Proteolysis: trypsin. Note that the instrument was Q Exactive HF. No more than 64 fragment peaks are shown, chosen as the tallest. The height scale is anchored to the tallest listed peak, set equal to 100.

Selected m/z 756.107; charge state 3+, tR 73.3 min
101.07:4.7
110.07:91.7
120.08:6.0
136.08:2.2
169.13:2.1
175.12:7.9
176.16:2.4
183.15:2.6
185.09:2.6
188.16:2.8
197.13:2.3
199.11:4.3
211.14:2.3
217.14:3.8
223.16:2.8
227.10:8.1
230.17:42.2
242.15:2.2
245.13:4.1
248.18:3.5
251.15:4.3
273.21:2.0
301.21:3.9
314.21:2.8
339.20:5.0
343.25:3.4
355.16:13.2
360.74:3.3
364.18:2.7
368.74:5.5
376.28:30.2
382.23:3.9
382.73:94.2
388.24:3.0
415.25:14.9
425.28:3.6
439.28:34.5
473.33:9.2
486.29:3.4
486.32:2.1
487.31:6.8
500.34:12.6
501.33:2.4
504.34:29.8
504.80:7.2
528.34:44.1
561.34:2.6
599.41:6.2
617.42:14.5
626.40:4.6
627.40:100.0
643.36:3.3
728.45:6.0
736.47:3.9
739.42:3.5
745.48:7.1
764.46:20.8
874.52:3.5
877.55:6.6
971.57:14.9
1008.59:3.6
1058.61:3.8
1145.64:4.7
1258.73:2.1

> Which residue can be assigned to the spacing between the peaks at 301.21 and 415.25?
With a residue mass of 114.04, asparagine (N) matches the gap of 114.04.

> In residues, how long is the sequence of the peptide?
The peptide is 16 residues long.

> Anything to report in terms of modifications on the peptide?
Yes, the following: a TMT 6/10/11-plex tag on the N-terminus and a TMT 6/10/11-plex tag on K16.

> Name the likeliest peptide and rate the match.
[TMT6plex]-ANIVHLMLSSPEQIQK[TMT6plex], 99%

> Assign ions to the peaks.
{"376.28": "y1", "504.34": "y2", "617.42": "y3", "745.48": "y4", "874.52": "y5", "971.57": "y6", "486.29": "y6++", "1058.61": "y7", "1145.64": "y8", "1258.73": "y9", "301.21": "b1", "415.25": "b2", "528.34": "b3", "627.40": "b4", "764.46": "b5", "382.73": "b5++", "877.55": "b6", "439.28": "b6++", "1008.59": "b7", "504.80": "b7++", "561.34": "b8++", "486.32": "y2-H2O", "487.31": "y2-NH3", "599.41": "y3-H2O", "728.45": "y4-NH3", "273.21": "a1", "500.34": "a3", "736.47": "a5", "185.09": "int SP", "199.11": "int PE-CO", "217.14": "int LM-CO", "223.16": "int HL-CO", "227.10": "int PE", "242.15": "int QI", "245.13": "int LM", "251.15": "int HL", "355.16": "int PEQ", "101.07": "immonium Q", "110.07": "immonium H", "230.17": "tag ion"}

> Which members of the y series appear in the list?
y1, y2, y3, y4, y5, y6, y7, y8 and y9.

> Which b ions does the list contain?
b1, b2, b3, b4, b5, b6, b7 and b8.

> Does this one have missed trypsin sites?
None.

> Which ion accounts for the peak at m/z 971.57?
What appears at m/z 971.57 is y6, namely the last 6 residues (PEQIQK), charge 1+.